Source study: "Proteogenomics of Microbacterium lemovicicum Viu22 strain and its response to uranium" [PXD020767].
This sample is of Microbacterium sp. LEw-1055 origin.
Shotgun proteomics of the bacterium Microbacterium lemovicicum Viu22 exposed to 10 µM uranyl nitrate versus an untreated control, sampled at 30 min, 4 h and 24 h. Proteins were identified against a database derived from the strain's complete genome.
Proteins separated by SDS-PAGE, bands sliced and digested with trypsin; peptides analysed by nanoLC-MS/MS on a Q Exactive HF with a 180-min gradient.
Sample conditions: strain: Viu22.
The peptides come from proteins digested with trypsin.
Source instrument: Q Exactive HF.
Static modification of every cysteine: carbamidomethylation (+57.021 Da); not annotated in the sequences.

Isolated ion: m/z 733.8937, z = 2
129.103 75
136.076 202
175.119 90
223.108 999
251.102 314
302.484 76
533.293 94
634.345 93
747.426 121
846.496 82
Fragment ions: 533.293 = y5 | 634.345 = y6 | 747.426 = y7 | 846.496 = y8 | 251.102 = b2 | 129.103 = y1-H2O | 223.108 = a2 | 136.076 = immonium Y
Best match: SYEAGLVLTGTEVK
Conf.: fairly high, 90%
Modifications: none
Molecular formula: C65H107N15O23
Precursor mass error: +4.4 ppm
Matched intensity: 92%
Cleavages seen: 5 of 13
Neutral mass: 1465.773 Da
Residues the ladder does not order: S1-Y2, E3-L6, G10-K14